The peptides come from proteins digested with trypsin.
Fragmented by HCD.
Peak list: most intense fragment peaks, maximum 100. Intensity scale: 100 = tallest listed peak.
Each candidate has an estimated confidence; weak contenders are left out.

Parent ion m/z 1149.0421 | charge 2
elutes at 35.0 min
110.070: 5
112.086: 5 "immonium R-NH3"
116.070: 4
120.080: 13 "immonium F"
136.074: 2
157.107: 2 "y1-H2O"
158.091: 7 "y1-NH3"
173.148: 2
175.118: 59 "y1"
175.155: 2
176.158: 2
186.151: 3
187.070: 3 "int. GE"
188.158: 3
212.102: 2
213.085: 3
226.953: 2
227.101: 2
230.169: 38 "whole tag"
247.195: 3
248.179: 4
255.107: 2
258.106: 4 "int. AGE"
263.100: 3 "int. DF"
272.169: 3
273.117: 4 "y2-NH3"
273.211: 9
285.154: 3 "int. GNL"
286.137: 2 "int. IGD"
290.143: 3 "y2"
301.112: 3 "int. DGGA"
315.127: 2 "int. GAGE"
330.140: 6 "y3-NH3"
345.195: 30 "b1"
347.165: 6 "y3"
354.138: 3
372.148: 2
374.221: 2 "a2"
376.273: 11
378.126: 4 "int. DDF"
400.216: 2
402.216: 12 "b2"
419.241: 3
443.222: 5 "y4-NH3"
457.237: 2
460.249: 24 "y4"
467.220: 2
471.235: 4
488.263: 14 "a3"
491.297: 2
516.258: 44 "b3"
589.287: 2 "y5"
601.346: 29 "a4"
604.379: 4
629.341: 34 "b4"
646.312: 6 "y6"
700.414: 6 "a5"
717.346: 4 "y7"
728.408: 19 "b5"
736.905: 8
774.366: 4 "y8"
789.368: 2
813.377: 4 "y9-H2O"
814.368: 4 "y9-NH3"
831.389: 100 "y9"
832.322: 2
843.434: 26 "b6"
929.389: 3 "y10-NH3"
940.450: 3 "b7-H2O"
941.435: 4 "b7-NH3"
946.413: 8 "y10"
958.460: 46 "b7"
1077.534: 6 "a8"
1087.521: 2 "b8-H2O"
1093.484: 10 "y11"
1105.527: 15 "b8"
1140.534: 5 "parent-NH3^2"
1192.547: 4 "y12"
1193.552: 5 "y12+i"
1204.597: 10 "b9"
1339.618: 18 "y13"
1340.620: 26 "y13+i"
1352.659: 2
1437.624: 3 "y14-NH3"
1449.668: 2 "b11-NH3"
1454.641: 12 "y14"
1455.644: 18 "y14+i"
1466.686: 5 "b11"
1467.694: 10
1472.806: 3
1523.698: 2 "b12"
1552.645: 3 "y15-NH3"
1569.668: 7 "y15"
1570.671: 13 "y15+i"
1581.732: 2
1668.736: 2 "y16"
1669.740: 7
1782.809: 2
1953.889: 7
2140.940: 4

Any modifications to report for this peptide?
Yes, the peptide has a TMT 6/10/11-plex tag on the N-terminus.

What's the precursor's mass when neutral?
Using (m/z − 1.00728) × 2, the mass is 2296.070 Da.

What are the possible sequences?
[+229.1629]-DGNLVDDFVFDGGAGEIGDR [firm]

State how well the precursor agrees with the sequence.
The mass error is -5.0 ppm, as the calculated m/z is 1149.0478.

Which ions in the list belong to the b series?
b1, b2, b3, b4, b5, b6, b7, b8, b9, b11 and b12.